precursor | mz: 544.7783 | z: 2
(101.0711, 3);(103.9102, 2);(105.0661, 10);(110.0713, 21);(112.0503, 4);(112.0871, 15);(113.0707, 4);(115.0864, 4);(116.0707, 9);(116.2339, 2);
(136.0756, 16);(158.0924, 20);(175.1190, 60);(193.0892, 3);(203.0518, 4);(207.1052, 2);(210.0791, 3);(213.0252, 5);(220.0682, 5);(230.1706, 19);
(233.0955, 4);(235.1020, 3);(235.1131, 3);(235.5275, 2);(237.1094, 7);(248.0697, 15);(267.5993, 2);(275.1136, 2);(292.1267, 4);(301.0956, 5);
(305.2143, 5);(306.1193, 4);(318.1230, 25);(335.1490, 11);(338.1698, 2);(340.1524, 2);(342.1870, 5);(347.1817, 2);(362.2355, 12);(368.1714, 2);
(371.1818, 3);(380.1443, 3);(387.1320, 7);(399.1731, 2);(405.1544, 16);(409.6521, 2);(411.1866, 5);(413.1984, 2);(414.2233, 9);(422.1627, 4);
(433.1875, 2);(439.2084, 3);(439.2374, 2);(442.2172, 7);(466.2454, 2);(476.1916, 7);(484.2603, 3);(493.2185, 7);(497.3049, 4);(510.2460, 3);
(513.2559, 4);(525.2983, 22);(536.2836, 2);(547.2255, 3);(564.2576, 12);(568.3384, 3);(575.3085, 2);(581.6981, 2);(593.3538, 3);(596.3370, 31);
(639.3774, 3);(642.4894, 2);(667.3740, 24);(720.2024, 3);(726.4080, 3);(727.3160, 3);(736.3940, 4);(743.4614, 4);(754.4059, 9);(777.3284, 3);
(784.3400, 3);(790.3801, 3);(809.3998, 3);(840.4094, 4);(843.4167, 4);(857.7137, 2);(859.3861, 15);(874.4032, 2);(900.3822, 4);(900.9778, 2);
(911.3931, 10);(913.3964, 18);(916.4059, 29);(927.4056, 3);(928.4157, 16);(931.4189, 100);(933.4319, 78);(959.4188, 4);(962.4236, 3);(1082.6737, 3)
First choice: (+304.21)-GYAASC(+57.02)R
Certainty: near certain, 99%
Mods: a TMTpro tag on the N-terminus and carbamidomethylation on C6; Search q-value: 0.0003; Precursor neutral mass: 1087.542 Da; Residues the ladder does not order: none
Peak labels:
112.0871  Imm-R-17
136.0756  Imm-Y
158.0924  y1-17
175.1190  y1
305.2143  cleaved tag
318.1230  y2-17
335.1490  y2
362.2355  b1
405.1544  y3-17
476.1916  y4-17
493.2185  y4
497.3049  a2
525.2983  b2
547.2255  y5-17
564.2576  y5
568.3384  a3
596.3370  b3
639.3774  a4
667.3740  b4
726.4080  a5
727.3160  y6
736.3940  b5-18
754.4059  b5

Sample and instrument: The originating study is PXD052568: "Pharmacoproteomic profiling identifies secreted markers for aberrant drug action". Species: Homo sapiens. Sample conditions: strain: HepaRG. Proteins were proteolysed with trypsin.